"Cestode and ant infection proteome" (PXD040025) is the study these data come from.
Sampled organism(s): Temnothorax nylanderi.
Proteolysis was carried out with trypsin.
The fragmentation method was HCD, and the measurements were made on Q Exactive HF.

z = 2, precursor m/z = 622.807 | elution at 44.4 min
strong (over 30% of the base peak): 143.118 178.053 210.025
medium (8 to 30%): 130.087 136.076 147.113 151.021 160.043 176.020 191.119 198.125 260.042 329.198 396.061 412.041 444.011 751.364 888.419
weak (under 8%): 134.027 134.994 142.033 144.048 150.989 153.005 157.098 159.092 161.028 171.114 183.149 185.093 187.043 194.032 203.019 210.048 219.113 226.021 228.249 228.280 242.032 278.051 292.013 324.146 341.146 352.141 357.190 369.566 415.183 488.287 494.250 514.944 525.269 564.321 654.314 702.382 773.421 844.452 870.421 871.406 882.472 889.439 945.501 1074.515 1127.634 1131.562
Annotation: 147.113 y1, 525.269 y4, 654.314 y5, 751.364 y6, 888.419 y7, 1074.515 y8, 171.114 b1, 357.190 b2, 494.250 b3, 130.087 y1-NH3, 870.421 y7-H2O, 871.406 y7-NH3, 143.118 a1, 329.198 a2, 341.146 int. PEN, 136.076 immonium Y, 159.092 immonium W
Best candidate: [Carbamidomethyl]-IWHPENTYK
Estimated confidence: strong, 85%
Elemental formula: C58H81N15O16 | Calculated mass: 1243.5986 Da | Matched intensity: 26% | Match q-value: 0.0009 | Measured neutral mass: 1243.599 Da